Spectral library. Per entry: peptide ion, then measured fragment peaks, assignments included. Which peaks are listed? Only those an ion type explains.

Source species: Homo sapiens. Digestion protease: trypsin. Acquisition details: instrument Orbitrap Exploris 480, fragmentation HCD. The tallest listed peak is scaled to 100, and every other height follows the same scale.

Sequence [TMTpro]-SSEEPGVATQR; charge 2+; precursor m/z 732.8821
175.119 36 y1
286.150 7 y2-NH3
303.178 7 y2
305.214 10 tag ion
325.187 9 int PGVA
392.246 13 b1
608.319 16 b3
709.367 11 a4
710.392 7 y7-H2O
711.378 23 y7-NH3
723.877 8 parent-H2O(2+)
728.404 100 y7
737.362 51 b4
857.446 25 y8
891.437 16 b6
986.491 8 y9
990.506 14 b7
1061.546 9 b8
1073.522 10 y10
Est. probability: 99%

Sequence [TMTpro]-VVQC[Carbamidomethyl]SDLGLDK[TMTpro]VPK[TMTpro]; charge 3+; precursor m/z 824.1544
305.214 23 tag ion
376.287 14 a1
404.282 35 b1
451.319 22 y1
503.351 20 b2
540.375 19 y4(2+)
548.372 100 y2
631.410 17 b3
647.440 13 y3
682.939 6 y7(2+)
739.482 8 y8(2+)
791.439 6 b4
912.511 26 b11(2+)
962.049 19 b12(2+)
993.497 25 b6
1034.089 9 y13(2+)
1106.584 8 b7
1163.602 9 b8
1391.712 21 b10
Est. probability: 99%

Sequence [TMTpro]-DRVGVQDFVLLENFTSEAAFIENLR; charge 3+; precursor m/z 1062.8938
120.081 29 imm(F)
175.119 21 y1
305.214 10 tag ion
402.244 9 y3
531.287 9 y4
537.796 63 b7(2+)
611.329 46 b8(2+)
644.371 14 y5
660.864 82 b9(2+)
717.406 100 b10(2+)
773.948 30 b11(2+)
791.439 22 y6
838.469 34 b12(2+)
862.476 25 y7
895.491 36 b13(2+)
933.513 31 y8
1057.554 15 b7-NH3
1074.584 18 b7
1149.589 40 y10
1221.650 8 b8
1250.636 40 y11
1292.726 10 a9
1320.726 12 b9
1397.704 19 y12
1433.806 12 b10
1511.746 23 y13
1640.785 15 y14
1753.873 8 y15
Est. probability: 99%

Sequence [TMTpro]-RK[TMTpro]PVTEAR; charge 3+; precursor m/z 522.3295
112.087 7 imm(R-NH3)
158.092 8 y1-NH3
175.119 54 y1
229.129 5 y2-NH3
246.155 100 y2
305.214 11 tag ion
447.311 6 b2(2+)
461.316 7 b1
516.322 7 parent-H2O(3+)
516.654 43 parent-NH3(3+)
552.837 6 y7(2+)
651.905 6 b6-NH3(2+)
660.417 33 b6(2+)
672.366 16 y6
Est. probability: 95%

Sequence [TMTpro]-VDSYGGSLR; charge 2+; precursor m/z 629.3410
112.087 10 imm(R-NH3)
136.076 18 imm(Y)
158.092 8 y1-NH3
175.119 49 y1
305.214 18 tag ion
404.282 8 b1
472.253 9 y5-NH3
519.310 17 b2
606.341 11 b3
739.372 100 y7
769.403 10 b4
854.399 15 y8
883.446 10 b6
970.479 9 b7
Est. probability: 99%